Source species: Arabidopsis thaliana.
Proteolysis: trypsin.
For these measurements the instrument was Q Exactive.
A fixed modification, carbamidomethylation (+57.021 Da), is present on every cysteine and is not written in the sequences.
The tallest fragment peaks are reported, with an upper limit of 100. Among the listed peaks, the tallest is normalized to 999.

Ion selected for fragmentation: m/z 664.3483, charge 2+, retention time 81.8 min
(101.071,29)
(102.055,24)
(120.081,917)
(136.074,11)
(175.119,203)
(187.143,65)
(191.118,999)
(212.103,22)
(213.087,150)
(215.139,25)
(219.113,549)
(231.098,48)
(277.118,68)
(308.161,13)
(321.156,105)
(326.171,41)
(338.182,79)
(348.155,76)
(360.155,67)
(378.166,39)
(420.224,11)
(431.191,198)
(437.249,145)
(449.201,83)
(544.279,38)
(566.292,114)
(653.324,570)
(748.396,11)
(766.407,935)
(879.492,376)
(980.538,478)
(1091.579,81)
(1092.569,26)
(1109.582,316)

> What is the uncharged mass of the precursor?
The calculation (m/z − 1.00728) × 2 returns 1326.682 Da.

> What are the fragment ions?
  175.119 y1+ +R
  338.182 y2+ +Y
  437.249 y3+ +V
  566.292 y4+ +E
  653.324 y5+ +S
  766.407 y6+ +L
  879.492 y7+ +I
  980.538 y8+ +T
  1109.582 y9+ +Q(+0.98)
  219.113 b2+ +AF
  348.155 b3+ +Q(+0.98)
  449.201 b4+ +T
  321.156 y2-NH3+
  420.224 y3-NH3+
  748.396 y6-H2O+
  1091.579 y9-H2O+
  431.191 b4-H2O+
  544.279 b5-H2O+
  191.118 a2+
  187.143 TI-CO internal
  213.087 Q(+0.98)T-H2O internal
  215.139 TI internal
  231.098 Q(+0.98)T internal
  277.118 FQ(+0.98) internal
  360.155 FQ(+0.98)T-H2O internal
  378.166 FQ(+0.98)T internal
  102.055 imm(E)
  120.081 imm(F)
  136.074 imm(Y)

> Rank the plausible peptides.
AFQ(+0.98)TILSEVYR [99%]

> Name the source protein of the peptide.
Ras-related protein RABA2a (RABA2A, O04486), residues 165 to 175 (not unique: other genes encoding it, 1).